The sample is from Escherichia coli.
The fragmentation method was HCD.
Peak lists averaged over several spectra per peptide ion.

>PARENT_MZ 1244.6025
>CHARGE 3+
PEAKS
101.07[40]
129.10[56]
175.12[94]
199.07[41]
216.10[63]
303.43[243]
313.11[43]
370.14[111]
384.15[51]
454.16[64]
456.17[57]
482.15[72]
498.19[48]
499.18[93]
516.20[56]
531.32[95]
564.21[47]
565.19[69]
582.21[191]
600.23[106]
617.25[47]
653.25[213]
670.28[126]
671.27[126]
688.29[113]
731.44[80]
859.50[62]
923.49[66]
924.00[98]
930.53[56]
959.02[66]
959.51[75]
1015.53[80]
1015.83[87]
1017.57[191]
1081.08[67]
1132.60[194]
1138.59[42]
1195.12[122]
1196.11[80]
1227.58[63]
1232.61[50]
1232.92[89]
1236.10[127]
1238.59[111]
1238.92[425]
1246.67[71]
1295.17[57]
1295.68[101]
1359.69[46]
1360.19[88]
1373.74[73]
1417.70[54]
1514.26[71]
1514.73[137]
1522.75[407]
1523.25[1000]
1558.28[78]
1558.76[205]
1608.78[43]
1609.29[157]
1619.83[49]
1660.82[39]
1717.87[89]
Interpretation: QSNGETAPNDESINNMLAKGTWQIDSAQSLSGLVR (99%)
Monoisotopic mass: 3730.7857 Da
Explained intensity: 75%
Order taken from the database: Q1-S2, N3-E5, P8-D10, S12-I13, M16-L17, G20-W22, Q23-I24, S29-L30, S31-V34
Interpreted peaks:
101.07 a1
175.12 y1
199.07 b2-NH3
216.10 b2
313.11 b3-NH3
370.14 b4-NH3
456.17 int(PNDE)
498.19 b5-H2O
499.18 b5-NH3
516.20 b5
531.32 y5
600.23 b6-NH3
617.25 b6
670.28 b7-H2O
671.27 b7-NH3
688.29 b7
731.44 y7
859.50 y8
923.49 y17++
924.00 y17++ isotope
930.53 y9
959.02 y18++
959.51 y18++ isotope
1017.57 y10
1081.08 y20++
1132.60 y11
1195.12 y22++
1238.59 parent-H2O+++
1238.92 parent-NH3+++
1295.17 y24++
1295.68 y24++ isotope
1359.69 y25++
1360.19 y25++ isotope
1373.74 y13
1514.26 y28-NH3++
1514.73 y28-NH3++ isotope
1522.75 y28++
1523.25 y28++ isotope
1558.28 y29++
1558.76 y29++ isotope
1608.78 y30++
1609.29 y30++ isotope
1717.87 y16